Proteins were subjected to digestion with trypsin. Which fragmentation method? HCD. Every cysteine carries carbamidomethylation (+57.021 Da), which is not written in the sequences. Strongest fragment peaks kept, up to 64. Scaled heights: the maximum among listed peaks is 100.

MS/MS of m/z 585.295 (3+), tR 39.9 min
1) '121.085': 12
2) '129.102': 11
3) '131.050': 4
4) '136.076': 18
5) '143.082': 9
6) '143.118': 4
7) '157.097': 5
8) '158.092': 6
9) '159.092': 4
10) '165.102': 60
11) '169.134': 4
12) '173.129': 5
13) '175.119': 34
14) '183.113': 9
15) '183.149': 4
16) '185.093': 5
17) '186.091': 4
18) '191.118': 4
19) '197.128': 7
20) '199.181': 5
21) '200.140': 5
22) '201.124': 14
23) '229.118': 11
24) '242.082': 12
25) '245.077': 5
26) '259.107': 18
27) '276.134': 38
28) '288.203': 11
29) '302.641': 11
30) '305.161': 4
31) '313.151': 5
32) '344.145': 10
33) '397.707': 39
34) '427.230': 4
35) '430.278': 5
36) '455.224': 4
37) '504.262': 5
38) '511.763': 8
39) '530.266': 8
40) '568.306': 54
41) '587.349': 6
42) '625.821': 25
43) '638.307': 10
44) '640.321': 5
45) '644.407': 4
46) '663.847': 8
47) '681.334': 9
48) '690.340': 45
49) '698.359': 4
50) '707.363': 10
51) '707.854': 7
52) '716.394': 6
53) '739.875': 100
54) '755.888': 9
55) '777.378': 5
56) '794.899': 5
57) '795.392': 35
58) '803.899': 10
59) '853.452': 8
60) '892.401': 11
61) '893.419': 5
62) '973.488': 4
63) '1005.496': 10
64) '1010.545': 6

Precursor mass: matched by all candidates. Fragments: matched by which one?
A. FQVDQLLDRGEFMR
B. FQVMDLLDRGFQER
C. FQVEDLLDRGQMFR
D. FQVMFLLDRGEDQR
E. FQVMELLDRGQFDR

C - FQVEDLLDRGQMFR.

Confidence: almost certain, 99%
Interpreted peaks: y1-NH3 158.09, y1 175.12, VE-CO internal 201.12, VE internal 229.12, ED internal 245.08, b2-NH3 259.11, b2 276.13, y2-NH3 305.16, VED internal 344.15, y6++ 397.71, y7++ 455.22, y8++ 511.76, y9++ 568.31, y10++ 625.82, y5 638.31, y11-H2O++ 681.33, y11++ 690.34, y12++ 739.88, y6-NH3 777.38, y13-H2O++ 794.90, y13-NH3++ 795.39, y13++ 803.90, y7-NH3 892.40, y8-NH3 1005.50